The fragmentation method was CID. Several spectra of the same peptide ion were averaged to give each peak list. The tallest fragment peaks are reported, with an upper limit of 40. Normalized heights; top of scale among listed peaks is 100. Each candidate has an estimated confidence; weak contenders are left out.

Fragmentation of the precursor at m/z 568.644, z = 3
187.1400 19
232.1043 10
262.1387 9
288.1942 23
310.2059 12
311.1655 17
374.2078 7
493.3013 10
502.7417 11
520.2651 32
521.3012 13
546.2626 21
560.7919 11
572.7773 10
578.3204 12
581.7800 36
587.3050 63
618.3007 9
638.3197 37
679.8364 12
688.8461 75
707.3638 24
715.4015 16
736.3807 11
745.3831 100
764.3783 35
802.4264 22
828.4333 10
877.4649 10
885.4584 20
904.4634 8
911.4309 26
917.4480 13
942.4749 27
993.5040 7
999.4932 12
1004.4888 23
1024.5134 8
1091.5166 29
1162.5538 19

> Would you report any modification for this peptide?
The answer is no.

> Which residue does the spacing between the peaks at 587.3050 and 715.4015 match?
Difference 128.0965, in line with lysine (K) (residue mass 128.0950).

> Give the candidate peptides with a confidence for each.
TILTLASSDSKPSDLR
Match probability: 0.99

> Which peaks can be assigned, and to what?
{"288.1942": "y2", "587.3050": "y5", "715.4015": "y6", "802.4264": "y7", "917.4480": "y8", "1004.4888": "y9", "502.7417": "y9^2+", "1091.5166": "y10", "546.2626": "y10^2+", "1162.5538": "y11", "581.7800": "y11^2+", "638.3197": "y12^2+", "688.8461": "y13^2+", "745.3831": "y14^2+", "572.7773": "y11-18^2+", "679.8364": "y13-18^2+", "736.3807": "y14-18^2+", "310.2059": "b3-18", "187.1400": "a2"}

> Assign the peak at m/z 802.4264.
The signal at m/z 802.4264 corresponds to y7, namely the last 7 residues (SKPSDLR), charge 1+.

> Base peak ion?
The signal at m/z 745.3831 is annotated y14^2+: the last 14 residues (LTLASSDSKPSDLR), charge 2+.